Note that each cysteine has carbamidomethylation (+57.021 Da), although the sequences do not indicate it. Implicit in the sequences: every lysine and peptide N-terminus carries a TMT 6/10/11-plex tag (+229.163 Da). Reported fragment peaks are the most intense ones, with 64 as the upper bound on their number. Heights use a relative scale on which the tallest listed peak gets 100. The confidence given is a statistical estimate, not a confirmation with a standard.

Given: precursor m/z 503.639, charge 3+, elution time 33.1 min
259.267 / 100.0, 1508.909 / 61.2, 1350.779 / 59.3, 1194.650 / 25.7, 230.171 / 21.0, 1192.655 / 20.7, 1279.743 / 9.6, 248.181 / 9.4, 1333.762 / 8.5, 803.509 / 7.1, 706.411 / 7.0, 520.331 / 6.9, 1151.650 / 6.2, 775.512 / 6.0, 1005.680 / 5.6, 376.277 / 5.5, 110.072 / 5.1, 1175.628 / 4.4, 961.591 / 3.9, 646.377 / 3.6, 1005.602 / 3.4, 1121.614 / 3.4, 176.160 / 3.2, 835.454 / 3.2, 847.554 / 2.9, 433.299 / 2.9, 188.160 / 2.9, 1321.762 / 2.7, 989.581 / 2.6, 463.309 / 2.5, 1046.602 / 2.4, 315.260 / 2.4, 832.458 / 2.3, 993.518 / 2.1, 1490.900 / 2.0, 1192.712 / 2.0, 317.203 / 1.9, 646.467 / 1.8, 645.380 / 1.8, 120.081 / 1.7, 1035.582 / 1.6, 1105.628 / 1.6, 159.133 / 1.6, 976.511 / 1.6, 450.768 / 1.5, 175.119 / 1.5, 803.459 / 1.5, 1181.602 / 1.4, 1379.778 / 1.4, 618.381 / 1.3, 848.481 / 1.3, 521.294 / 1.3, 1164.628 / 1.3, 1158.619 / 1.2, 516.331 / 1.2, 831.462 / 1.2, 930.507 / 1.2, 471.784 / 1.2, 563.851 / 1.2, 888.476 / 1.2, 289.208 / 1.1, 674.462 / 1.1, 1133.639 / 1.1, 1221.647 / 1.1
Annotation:
376.277	y1 +K
463.309	y2 +S
520.331	y3 +G
706.411	y4 +W
835.454	y5 +E
1192.712	y6 +K
317.203	b1 +S
674.462	b2 +K
803.509	b3 +E
989.581	b4 +W
1046.602	b5 +G
1133.639	b6 +S
289.208	a1
646.467	a2
775.512	a3
961.591	a4
1508.909	prec
230.171	tag ion
Rank 1: SKEWGSK 90%
Mods: only the fixed ones
Molecular formula: C60[13C]12H116N13[15N]3O18
Theoretical neutral mass: 1507.8967 Da
Matched intensity: 30%
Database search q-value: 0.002
Taxon: Bacillus subtilis
Precursor neutral mass: 1507.895 Da
Cleavage: one end was not made by the enzyme
Residues the ladder does not order: none

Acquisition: The material is from Bacillus subtilis PY79. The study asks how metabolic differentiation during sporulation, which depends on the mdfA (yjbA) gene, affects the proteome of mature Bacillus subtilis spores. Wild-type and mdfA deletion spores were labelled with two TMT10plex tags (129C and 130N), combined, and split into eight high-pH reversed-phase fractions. Conditions of this sample: strain: PY79; material: mature spores; extract: high pH reversed-phase peptide fraction; fraction: 6. Protein cleavage by trypsin. What were the spectra measured on? Orbitrap Fusion.